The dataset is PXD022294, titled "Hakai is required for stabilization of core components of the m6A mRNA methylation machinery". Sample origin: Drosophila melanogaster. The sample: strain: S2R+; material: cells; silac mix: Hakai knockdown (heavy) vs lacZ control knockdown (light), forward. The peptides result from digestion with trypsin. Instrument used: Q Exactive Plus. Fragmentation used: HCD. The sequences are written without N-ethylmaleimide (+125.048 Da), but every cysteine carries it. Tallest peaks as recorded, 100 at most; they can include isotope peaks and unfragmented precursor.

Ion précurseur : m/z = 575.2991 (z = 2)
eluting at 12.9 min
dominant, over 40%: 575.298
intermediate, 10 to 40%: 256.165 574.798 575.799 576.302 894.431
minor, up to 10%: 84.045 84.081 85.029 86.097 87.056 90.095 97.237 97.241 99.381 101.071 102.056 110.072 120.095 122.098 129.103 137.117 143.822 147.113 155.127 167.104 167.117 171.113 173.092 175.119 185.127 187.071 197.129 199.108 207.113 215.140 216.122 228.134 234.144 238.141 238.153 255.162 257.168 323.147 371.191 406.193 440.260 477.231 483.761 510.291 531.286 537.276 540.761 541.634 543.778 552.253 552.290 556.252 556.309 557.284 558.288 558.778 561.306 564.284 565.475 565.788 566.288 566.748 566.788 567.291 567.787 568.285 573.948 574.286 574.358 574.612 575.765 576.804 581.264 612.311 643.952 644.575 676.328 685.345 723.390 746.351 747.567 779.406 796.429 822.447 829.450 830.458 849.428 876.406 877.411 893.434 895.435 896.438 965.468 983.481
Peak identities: 575.298 p++; 575.799 p++ isotope; 256.165 y2; 576.302 p++ 2nd isotope; 894.431 b7; 895.435 b7 isotope; 566.288 p-H2O++; 566.788 p-H2O++ isotope; 185.127 y1; 84.045 imm E-H2O; 576.804 p++ 3rd isotope; 779.406 b6; 102.056 imm E; 896.438 b7 2nd isotope; 965.468 b8; 371.191 y3; 167.117 y1-H2O; 86.097 imm L/I; 257.168 y2 isotope; 983.481 y8; 567.291 p-H2O++ 2nd isotope; 537.276 b4; 101.071 imm Q; 228.134 int. NL; 87.056 imm N; 187.071 int. DA; 238.153 y2-H2O
Top hit: R[Label:13C(6)15N(4)]QQNLEDAR[Label:13C(6)15N(4)] (prob. 0.95)
Modifications: a heavy SILAC label on R1 and a heavy SILAC label on R9
Molecular formula: C32[13C]12H76N10[15N]8O17
Mass error: +3.1 ppm
Matched intensity: 80%
Cleavages seen: 5 of 8
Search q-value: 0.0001
Protein: Asparagine--tRNA ligase, cytoplasmic (AsnRS, Q9V434)
Location: 101-109
Taxon: Drosophila melanogaster
Neutral mass: 1148.584 Da
Residues whose order the peaks leave open: Q2-N4, L5-E6